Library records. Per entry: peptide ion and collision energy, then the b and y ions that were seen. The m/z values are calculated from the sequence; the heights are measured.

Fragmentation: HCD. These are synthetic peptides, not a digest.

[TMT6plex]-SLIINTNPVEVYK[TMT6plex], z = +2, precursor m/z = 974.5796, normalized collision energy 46
• Ion at 317.202, int. 980 b1
• Ion at 376.276, int. 230 y1
• Ion at 430.286, int. 1000 b2
• Ion at 539.339, int. 200 y2
• Ion at 543.370, int. 590 b3
• Ion at 638.407, int. 80 y3
• Ion at 656.454, int. 180 b4
• Ion at 767.450, int. 50 y4
• Ion at 770.497, int. 120 b5
• Ion at 866.518, int. 10 y5
• Ion at 871.545, int. 30 b6
• Ion at 963.571, int. 30 y6
• Ion at 985.588, int. 40 b7

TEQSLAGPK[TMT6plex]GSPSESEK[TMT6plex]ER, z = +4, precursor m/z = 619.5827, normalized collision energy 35
• Ion at 175.119, int. 160 y1
• Ion at 231.098, int. 220 b2
• Ion at 331.213, int. 60 y3^2+
• Ion at 359.156, int. 70 b3
• Ion at 397.545, int. 20 y8^3+
• Ion at 439.251, int. 110 y5^2+
• Ion at 446.188, int. 40 b4
• Ion at 595.814, int. 160 y8^2+
• Ion at 597.000, int. 350 y12^3+
• Ion at 616.007, int. 660 y13^3+
• Ion at 639.686, int. 1000 y14^3+
• Ion at 667.841, int. 80 y10^2+
• Ion at 677.381, int. 290 y15^3+
• Ion at 706.392, int. 630 y16^3+
• Ion at 749.078, int. 350 y17^3+
• Ion at 877.494, int. 30 y5
• Ion at 894.996, int. 50 y12^2+
• Ion at 923.507, int. 60 y13^2+
• Ion at 959.026, int. 70 y14^2+
• Ion at 1190.621, int. 90 y8
• Ion at 1334.675, int. 40 y10

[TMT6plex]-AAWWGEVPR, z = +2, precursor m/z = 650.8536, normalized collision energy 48
• Ion at 175.119, int. 520 y1
• Ion at 272.172, int. 590 y2
• Ion at 301.207, int. 780 b1
• Ion at 371.240, int. 300 y3
• Ion at 372.244, int. 1000 b2
• Ion at 500.283, int. 30 y4
• Ion at 557.304, int. 120 y5
• Ion at 558.324, int. 550 b3
• Ion at 743.383, int. 90 y6
• Ion at 744.403, int. 160 b4
• Ion at 801.424, int. 270 b5
• Ion at 929.463, int. 50 y7
• Ion at 930.467, int. 140 b6
• Ion at 1000.500, int. 50 y8

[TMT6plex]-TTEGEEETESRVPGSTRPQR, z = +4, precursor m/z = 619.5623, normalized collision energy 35
• Ion at 175.119, int. 600 y1
• Ion at 400.230, int. 400 y3
• Ion at 414.234, int. 1000 y11^3+
• Ion at 432.266, int. 200 b2
• Ion at 449.746, int. 400 y8^2+
• Ion at 490.931, int. 600 y13^3+
• Ion at 499.281, int. 400 y9^2+
• Ion at 533.945, int. 400 y14^3+
• Ion at 561.308, int. 400 b3
• Ion at 576.959, int. 200 y15^3+
• Ion at 618.330, int. 600 b4
• Ion at 747.372, int. 1000 b5
• Ion at 767.710, int. 200 b19^3+
• Ion at 876.415, int. 600 b6
• Ion at 1005.457, int. 400 b7

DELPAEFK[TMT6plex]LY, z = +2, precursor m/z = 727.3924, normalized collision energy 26
• Ion at 245.077, int. 330 b2
• Ion at 295.165, int. 20 y2
• Ion at 358.161, int. 80 b3
• Ion at 455.214, int. 10 b4
• Ion at 548.816, int. 1000 y7^2+
• Ion at 580.313, int. 40 b8^2+
• Ion at 605.358, int. 170 y8^2+
• Ion at 636.855, int. 50 b9^2+
• Ion at 652.423, int. 120 y3
• Ion at 655.293, int. 30 b6
• Ion at 799.492, int. 200 y4
• Ion at 928.534, int. 150 y5
• Ion at 999.571, int. 110 y6
• Ion at 1096.624, int. 720 y7
• Ion at 1159.620, int. 30 b8
• Ion at 1209.708, int. 10 y8

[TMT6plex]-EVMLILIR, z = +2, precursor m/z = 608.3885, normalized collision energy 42
• Ion at 175.119, int. 920 y1
• Ion at 288.203, int. 100 y2
• Ion at 359.213, int. 410 b1
• Ion at 401.287, int. 80 y3
• Ion at 429.286, int. 20 y7^2+
• Ion at 458.281, int. 320 b2
• Ion at 514.371, int. 60 y4
• Ion at 589.322, int. 720 b3
• Ion at 627.455, int. 60 y5
• Ion at 702.406, int. 1000 b4
• Ion at 758.496, int. 120 y6
• Ion at 815.490, int. 480 b5
• Ion at 857.564, int. 180 y7
• Ion at 928.574, int. 120 b6

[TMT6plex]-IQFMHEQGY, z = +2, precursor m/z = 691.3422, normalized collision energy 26
• Ion at 182.081, int. 60 y1
• Ion at 239.103, int. 50 y2
• Ion at 343.254, int. 30 b1
• Ion at 367.161, int. 100 y3
• Ion at 443.744, int. 260 b5^2+
• Ion at 471.313, int. 50 b2
• Ion at 496.204, int. 20 y4
• Ion at 508.265, int. 600 b6^2+
• Ion at 572.295, int. 1000 b7^2+
• Ion at 600.805, int. 620 b8^2+
• Ion at 618.381, int. 140 b3
• Ion at 633.263, int. 130 y5
• Ion at 749.422, int. 470 b4
• Ion at 764.303, int. 40 y6
• Ion at 886.481, int. 400 b5
• Ion at 1015.523, int. 440 b6
• Ion at 1039.430, int. 30 y8

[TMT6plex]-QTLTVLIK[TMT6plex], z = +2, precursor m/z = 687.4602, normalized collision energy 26
• Ion at 358.229, int. 750 b1
• Ion at 376.276, int. 1000 y1
• Ion at 459.276, int. 400 b2
• Ion at 489.360, int. 490 y2
• Ion at 572.361, int. 490 b3
• Ion at 602.444, int. 580 y3
• Ion at 673.408, int. 370 b4
• Ion at 701.512, int. 290 y4
• Ion at 772.477, int. 590 b5
• Ion at 802.560, int. 630 y5
• Ion at 885.561, int. 630 b6
• Ion at 915.644, int. 280 y6
• Ion at 998.645, int. 540 b7
• Ion at 1016.692, int. 730 y7

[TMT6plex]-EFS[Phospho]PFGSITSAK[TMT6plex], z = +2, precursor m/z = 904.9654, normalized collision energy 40
• Ion at 359.213, int. 1000 b1
• Ion at 376.276, int. 770 y1
• Ion at 447.313, int. 250 y2
• Ion at 506.281, int. 330 b2
• Ion at 534.345, int. 310 y3
• Ion at 635.393, int. 350 y4
• Ion at 748.477, int. 90 y5
• Ion at 835.509, int. 80 y6
• Ion at 892.530, int. 160 y7
• Ion at 1039.599, int. 50 y8
• Ion at 1136.651, int. 150 y9

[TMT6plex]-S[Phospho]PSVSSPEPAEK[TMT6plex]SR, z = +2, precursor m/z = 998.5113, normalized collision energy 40
• Ion at 175.119, int. 430 y1
• Ion at 262.151, int. 60 y2
• Ion at 397.169, int. 770 b1
• Ion at 571.822, int. 140 y8^2+
• Ion at 619.409, int. 410 y3
• Ion at 708.388, int. 60 y11^2+
• Ion at 800.431, int. 210 y13^2+
• Ion at 916.541, int. 1000 y6
• Ion at 1142.637, int. 580 y8
• Ion at 1229.669, int. 260 y9
• Ion at 1316.701, int. 450 y10
• Ion at 1415.769, int. 100 y11
• Ion at 1502.801, int. 80 y12
• Ion at 1599.854, int. 430 y13